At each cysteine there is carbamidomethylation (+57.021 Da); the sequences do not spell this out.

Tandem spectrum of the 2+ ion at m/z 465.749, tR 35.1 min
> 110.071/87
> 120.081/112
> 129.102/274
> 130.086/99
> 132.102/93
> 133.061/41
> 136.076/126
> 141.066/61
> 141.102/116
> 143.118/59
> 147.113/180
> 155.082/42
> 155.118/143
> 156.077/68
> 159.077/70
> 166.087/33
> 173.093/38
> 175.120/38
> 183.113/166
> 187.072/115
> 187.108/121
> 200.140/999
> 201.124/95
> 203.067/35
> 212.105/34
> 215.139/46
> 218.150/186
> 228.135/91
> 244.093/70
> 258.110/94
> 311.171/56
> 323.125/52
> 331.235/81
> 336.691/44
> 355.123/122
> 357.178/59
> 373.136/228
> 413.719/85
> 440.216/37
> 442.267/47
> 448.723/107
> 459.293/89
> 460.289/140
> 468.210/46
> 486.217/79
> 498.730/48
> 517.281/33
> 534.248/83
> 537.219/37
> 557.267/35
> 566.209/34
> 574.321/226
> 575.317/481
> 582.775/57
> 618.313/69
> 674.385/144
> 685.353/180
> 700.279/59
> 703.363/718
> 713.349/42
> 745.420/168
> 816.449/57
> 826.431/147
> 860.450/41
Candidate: NIEDQIAK [99%]
Monoisotopic mass: 929.4818 Da
Matched intensity: 51%
From protein: Non-selective voltage-gated ion channel VDAC2 (vdac2, Q8AWD0)
Organism: Danio rerio
Precursor neutral mass: 929.483 Da
Order taken from the database: none
Annotation: [(129.102, "y1-H2O"), (130.086, "y1-NH3"), (147.113, "y1"), (200.140, "a2"), (201.124, "y2-NH3"), (218.150, "y2"), (228.135, "b2"), (244.093, "int(DQ)"), (331.235, "y3"), (355.123, "int(EDQ-H2O)"), (357.178, "b3"), (373.136, "int(EDQ)"), (442.267, "y4-NH3"), (459.293, "y4"), (486.217, "int(IEDQ)"), (574.321, "y5"), (685.353, "y6-H2O"), (703.363, "y6"), (713.349, "b6"), (816.449, "y7")]

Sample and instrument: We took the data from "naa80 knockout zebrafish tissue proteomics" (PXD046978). Sample organism: Danio rerio. The digestion used trypsin. Precursors were fragmented using HCD; instrument: Orbitrap Exploris 480.